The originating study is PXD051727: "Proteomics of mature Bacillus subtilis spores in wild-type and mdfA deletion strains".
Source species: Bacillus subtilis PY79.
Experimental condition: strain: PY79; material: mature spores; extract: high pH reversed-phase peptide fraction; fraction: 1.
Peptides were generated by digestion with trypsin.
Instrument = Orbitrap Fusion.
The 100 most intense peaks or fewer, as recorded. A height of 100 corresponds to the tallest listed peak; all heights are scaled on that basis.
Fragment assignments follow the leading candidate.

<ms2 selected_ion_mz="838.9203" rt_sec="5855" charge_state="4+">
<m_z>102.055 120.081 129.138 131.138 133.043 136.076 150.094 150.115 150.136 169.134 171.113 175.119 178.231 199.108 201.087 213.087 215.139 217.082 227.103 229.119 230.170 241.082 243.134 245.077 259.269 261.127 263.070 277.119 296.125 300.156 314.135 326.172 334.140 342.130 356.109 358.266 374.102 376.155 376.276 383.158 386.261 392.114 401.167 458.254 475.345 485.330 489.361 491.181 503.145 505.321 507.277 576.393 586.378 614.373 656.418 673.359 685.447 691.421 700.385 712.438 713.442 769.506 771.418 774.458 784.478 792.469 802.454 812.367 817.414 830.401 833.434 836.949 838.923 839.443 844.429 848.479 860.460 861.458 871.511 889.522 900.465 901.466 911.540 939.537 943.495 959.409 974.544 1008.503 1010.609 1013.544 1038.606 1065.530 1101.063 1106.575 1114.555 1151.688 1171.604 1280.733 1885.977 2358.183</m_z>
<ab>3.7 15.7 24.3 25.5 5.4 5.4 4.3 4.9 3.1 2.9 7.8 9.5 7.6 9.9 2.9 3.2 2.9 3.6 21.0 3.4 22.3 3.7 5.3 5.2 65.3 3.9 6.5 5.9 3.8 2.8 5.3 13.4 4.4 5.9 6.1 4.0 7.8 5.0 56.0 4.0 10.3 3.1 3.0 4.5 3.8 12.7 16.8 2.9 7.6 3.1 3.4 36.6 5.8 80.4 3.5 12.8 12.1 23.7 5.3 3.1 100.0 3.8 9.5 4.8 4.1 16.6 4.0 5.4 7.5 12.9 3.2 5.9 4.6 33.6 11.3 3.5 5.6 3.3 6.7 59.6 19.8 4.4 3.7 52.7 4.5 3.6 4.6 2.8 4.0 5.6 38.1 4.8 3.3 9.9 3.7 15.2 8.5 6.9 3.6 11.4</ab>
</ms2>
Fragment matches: 376.276 [y(1) +K(tmt)]; 489.361 [y(2) +I]; 576.393 [y(3) +S]; 691.421 [y(4) +D]; 792.469 [y(5) +T]; 889.522 [y(6) +P]; 1106.575 [y(8) +GC(cam)]; 386.261 [b(2) +(tmt)-GV]; 485.330 [b(3) +V]; 614.373 [b(4) +E]; 713.442 [b(5) +V]; 939.537 [b(7) +PE]; 1038.606 [b(8) +V]; 1151.688 [b(9) +L]; 1280.733 [b(10) +E]; 774.458 [y(5)-H2O]; 871.511 [y(6)-H2O]; 358.266 [a(2)]; 586.378 [a(4)]; 685.447 [a(5)]; 911.540 [a(7)]; 1010.609 [a(8)]; 838.923 [precursor++++]; 171.113 [int(PT-CO)]; 199.108 [int(PT)]; 215.139 [int(LE-CO)]; 217.082 [int(TD)]; 227.103 [int(PE)]; 229.119 [int(VE)]; 243.134 [int(LE)]; 245.077 [int(ED)]; 261.127 [int(M(ox)I)]; 263.070 [int(DM(ox))]; 277.119 [int(FE)]; 296.125 [int(PTD-H2O)]; 300.156 [int(IDA)]; 314.135 [int(PTD)]; 326.172 [int(EVP)]; 334.140 [int(DAF)]; 374.102 [int(EDM(ox)-H2O)]; 376.155 [int(DM(ox)I)]; 392.114 [int(EDM(ox))]; 401.167 [int(PTDS)]; 491.181 [int(DM(ox)ID)]; 102.055 [Imm-E]; 120.081 [Imm-F]; 133.043 [Imm-C(cam)]; 230.170 [whole tag]; 129.138 [tag reporter]; 131.138 [tag reporter]
Peptide call: (tmt)-GVVEVPEVLEEDM(ox)IDAFEGC(cam)PTDSIK(tmt) (0.99)
Modifications: a TMT 6/10/11-plex tag on the N-terminus, oxidation on M13, carbamidomethylation on C20 and a TMT 6/10/11-plex tag on K26
Chemical formula: C140[13C]8H236N30[15N]2O51S2
Calculated monoisotopic mass: 3351.6508 Da
Error: +0.4 ppm
Share of listed intensity explained: 68%
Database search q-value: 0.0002
Source protein: Ferredoxin (fer, P50727)
Protein's organism: Bacillus subtilis
Residues whose order the peaks leave open: G1-V2, P6-E7, E11-E18, G19-C20